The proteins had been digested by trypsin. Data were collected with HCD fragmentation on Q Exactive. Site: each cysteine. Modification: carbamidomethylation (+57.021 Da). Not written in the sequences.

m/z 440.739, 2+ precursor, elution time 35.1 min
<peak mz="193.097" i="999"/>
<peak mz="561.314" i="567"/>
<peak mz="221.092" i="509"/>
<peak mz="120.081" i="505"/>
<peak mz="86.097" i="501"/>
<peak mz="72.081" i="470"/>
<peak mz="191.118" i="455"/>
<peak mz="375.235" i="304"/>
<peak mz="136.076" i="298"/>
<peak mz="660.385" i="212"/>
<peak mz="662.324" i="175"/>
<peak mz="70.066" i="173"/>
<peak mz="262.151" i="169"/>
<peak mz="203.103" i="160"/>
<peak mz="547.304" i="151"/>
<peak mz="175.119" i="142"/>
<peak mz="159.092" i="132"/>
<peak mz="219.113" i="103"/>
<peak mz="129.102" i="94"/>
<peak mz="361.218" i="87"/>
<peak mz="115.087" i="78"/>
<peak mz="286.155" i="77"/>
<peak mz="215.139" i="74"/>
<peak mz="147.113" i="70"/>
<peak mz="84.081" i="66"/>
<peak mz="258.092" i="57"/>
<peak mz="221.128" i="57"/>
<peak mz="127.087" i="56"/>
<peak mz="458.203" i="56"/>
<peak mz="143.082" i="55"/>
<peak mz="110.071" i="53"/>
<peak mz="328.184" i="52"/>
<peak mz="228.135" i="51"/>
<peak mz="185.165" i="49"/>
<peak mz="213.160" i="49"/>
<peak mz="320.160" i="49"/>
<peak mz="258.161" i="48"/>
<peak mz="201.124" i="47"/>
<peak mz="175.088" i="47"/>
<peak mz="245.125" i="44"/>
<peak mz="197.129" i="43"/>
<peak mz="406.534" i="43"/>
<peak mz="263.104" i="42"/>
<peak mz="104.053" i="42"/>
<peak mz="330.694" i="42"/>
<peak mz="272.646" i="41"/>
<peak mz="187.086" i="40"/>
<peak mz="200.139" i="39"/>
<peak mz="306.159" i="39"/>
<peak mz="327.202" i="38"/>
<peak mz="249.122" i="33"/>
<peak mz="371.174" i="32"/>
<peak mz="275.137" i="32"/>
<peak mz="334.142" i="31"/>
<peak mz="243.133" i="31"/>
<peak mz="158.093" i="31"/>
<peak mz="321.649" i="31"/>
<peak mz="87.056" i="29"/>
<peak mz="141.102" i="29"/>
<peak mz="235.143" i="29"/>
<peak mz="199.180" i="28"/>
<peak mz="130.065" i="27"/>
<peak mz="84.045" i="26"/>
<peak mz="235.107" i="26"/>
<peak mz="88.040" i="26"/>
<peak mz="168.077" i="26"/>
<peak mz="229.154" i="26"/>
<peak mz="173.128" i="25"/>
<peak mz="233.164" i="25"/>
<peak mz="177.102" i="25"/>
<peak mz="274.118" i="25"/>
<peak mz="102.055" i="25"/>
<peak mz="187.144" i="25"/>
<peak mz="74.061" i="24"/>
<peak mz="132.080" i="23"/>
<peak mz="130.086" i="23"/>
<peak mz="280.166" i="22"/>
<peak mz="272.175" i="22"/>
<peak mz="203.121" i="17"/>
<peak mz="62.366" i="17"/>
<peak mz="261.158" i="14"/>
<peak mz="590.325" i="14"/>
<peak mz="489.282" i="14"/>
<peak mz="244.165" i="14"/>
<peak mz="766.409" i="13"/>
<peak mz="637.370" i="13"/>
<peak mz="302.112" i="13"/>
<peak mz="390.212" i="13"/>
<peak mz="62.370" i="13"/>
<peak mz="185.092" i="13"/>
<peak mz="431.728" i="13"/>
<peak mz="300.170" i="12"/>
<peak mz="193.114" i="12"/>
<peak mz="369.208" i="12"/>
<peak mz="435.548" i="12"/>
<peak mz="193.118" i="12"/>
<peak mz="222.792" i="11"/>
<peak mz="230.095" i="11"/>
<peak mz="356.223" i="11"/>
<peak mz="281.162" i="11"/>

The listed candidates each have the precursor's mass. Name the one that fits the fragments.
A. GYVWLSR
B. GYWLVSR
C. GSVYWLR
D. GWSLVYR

A, peptide GYVWLSR. Matched b and y fragment ions: 9 for A, 6 for B, 1 for C and 2 for D.

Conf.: high, 98%
Explained peaks: 72.081 (V immonium), 86.097 (L/I immonium), 136.076 (Y immonium), 158.093 (y1-NH3), 159.092 (W immonium), 173.128 (internal-LS-CO), 175.119 (y1), 193.097 (a2), 201.124 (internal-LS), 221.092 (b2), 245.125 (y2-NH3), 258.161 (internal-VW-CO), 262.151 (y2), 272.175 (internal-WL-CO), 272.646 (y4-NH3²⁺), 281.162 (y4²⁺), 286.155 (internal-VW), 300.170 (internal-WL), 320.160 (b3), 330.694 (y5²⁺), 375.235 (y3), 431.728 (parent-H2O²⁺), 561.314 (y4), 660.385 (y5)